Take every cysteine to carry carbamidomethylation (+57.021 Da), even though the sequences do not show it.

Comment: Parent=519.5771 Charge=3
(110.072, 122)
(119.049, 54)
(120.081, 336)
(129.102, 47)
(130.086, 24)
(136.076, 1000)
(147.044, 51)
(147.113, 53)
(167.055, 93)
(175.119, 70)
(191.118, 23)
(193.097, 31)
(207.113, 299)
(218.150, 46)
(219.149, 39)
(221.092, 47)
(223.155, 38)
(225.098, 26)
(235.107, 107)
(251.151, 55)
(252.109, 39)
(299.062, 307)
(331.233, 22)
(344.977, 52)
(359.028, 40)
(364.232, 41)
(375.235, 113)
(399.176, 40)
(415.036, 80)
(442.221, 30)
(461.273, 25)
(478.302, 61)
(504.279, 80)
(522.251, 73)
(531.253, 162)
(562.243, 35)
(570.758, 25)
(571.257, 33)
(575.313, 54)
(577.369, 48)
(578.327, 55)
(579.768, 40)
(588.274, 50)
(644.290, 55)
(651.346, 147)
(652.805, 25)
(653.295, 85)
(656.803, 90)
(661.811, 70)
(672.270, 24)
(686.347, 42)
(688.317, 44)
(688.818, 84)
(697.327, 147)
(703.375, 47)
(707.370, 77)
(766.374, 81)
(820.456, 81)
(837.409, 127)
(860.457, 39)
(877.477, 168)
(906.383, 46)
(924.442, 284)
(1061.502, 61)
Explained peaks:
y1 175.12
y3 375.24
y4 504.28
y5 651.35
y6 766.37
y7 837.41
y8 924.44
y9 1061.50
y9²⁺ 531.25
y10²⁺ 588.27
y11²⁺ 661.81
y12²⁺ 697.33
b2 235.11
y9-H2O²⁺ 522.25
y10-NH3²⁺ 579.77
y11-H2O²⁺ 652.81
y11-NH3²⁺ 653.30
y12-H2O²⁺ 688.32
y12-NH3²⁺ 688.82
a2 207.11
internal-HS 225.10
internal-NH 252.11
internal-FNH 399.18
imm H 110.07
imm F 120.08
imm Y 136.08
Assignment: YAFNHSADFETVR
Reliability: 99%
Chemical formula: C70H97N19O22
Precursor mass error: +2.5 ppm
Intensity explained: 63%
Taxon: Homo sapiens
Order not shown by the fragments: T11-V12

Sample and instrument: Material from Homo sapiens was analysed. Conditions of this sample: run type: fraction series; strain: MHCC97H; material: cells; health: hepatocellular carcinoma; method: Q Exactive, data-dependent LC-MS/MS; fraction: fraction 2. Fragmentation = HCD.